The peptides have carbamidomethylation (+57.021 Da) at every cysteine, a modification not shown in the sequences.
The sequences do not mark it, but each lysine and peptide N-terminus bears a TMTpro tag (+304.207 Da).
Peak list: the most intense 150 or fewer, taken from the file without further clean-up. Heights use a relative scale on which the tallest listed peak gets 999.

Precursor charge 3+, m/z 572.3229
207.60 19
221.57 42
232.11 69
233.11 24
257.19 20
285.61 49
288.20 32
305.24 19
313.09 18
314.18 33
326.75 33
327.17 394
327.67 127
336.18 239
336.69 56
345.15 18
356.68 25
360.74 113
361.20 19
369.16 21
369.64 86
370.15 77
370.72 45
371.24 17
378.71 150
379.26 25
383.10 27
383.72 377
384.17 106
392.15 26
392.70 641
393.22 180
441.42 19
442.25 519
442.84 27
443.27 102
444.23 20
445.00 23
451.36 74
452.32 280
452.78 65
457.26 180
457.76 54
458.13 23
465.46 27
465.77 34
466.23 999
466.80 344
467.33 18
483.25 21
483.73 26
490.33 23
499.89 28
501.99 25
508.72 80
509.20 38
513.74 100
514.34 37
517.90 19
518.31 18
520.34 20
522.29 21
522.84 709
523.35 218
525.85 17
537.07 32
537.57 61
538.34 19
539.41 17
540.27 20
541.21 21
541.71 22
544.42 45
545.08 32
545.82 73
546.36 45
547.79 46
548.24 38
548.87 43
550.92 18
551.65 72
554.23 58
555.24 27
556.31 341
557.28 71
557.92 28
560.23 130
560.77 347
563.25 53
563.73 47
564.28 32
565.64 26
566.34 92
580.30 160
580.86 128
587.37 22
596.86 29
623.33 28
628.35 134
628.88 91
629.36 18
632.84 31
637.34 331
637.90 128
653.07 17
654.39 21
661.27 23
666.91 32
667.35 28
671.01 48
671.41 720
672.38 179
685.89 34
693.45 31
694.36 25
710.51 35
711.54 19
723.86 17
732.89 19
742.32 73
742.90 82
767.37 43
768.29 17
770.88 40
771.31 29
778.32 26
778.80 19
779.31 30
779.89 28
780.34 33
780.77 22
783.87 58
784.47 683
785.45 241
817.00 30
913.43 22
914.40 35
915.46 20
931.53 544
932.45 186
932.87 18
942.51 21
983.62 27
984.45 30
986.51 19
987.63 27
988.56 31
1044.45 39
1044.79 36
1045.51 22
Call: HAGTLFLDNPIGR (99%)
Mods: only the fixed ones | Molecular formula: C71[13C]7H124N20[15N]2O21 | Calculated monoisotopic mass: 1713.9487 Da | Precursor error: -1.1 ppm | Intensity explained: 47% | Backbone bonds with an ion: 2 of 12 | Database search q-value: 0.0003 | Protein match: Uncharacterized protein (KY5_1143c, A0A291Q353) | Residues: 1433-1445 | Observed mass: 1713.947 Da
Fragment assignments:
232.11 → y2
556.31 → y5
580.30 → b8^2
742.90 → b11^2
336.18 → y6^2 or b4^2
392.70 → y7^2 or b5^2
442.25 → y4 or b1
457.26 → b6-18^2 or y8-18^2
466.23 → y8^2 or b6^2
513.74 → b7-18^2 or y9-18^2
522.84 → y9^2 or b7^2
628.35 → b9-18^2 or y12-18^2
637.34 → y12^2 or b9^2
671.41 → b4 or y6
784.47 → y7 or b5
931.53 → y8 or b6
566.34 → precursor-18^3
557.28 → y5 iso1

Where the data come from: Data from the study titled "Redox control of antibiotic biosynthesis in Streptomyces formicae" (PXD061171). The sample was prepared from Streptomyces formicae. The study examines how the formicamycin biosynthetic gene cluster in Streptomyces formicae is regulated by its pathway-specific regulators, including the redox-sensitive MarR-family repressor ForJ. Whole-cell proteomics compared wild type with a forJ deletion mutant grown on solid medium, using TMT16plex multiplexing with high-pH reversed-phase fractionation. Recorded for this sample: material: whole-cell biomass; medium: SFM agar; time: 5 days growth. Peptides were generated by digestion with trypsin. MS/MS on Orbitrap Eclipse, fragmentation by CID. MS2 resolution: low (0.5 m/z tolerance).